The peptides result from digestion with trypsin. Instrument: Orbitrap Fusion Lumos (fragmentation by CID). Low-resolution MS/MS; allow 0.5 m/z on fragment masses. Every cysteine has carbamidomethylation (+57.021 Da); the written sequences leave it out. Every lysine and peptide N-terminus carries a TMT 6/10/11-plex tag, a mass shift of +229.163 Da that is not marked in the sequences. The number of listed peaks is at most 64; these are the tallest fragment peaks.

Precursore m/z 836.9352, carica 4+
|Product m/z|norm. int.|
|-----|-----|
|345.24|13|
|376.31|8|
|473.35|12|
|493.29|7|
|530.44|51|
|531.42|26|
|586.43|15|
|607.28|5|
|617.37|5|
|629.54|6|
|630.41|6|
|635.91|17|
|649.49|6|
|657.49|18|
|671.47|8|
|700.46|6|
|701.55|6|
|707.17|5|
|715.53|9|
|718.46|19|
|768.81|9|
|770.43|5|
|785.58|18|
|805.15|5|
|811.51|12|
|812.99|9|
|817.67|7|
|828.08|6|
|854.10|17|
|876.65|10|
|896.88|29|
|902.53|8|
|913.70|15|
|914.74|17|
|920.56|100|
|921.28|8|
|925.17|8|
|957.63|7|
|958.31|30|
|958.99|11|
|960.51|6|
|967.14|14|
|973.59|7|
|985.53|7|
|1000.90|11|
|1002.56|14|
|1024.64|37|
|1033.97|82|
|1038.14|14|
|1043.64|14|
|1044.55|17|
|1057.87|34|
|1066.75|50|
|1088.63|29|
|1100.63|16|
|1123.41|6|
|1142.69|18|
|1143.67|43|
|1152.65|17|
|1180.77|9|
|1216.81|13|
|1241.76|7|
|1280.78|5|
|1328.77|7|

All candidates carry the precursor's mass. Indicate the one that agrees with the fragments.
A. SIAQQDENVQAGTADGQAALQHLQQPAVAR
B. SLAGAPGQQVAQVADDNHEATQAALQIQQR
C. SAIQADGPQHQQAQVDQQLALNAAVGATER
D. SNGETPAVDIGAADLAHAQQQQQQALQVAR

Candidate D. Matched b and y ions by option: 5 for A, 3 for B, 5 for C and 26 for D.

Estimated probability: 99%
Fragment matches:
345.24: y3 +VAR
473.35: y4 +Q
586.43: y5 +L
657.49: y6 +A
785.58: y7 +Q
913.70: y8 +Q
649.49: y11++ +QQQ
817.67: y14++ +HAQ
967.14: y17++ +DLA
1002.56: y18++ +A
1038.14: y19++ +A
1066.75: y20++ +G
1123.41: y21++ +I
1180.77: y22++ +D
876.65: y25+++ +PAV
617.37: b4
718.46: b5 +T
985.53: b8 +PAV
1100.63: b9 +D
635.91: b11++ +IG
671.47: b12++ +A
925.17: b17++
960.51: b18++ +A
1024.64: b19++ +Q
1088.63: b20++ +Q
1216.81: b22++ +QQ
700.46: b5-H2O
1143.67: b21-H2O++
957.63: a8
1152.65: b21++ or y10-NH3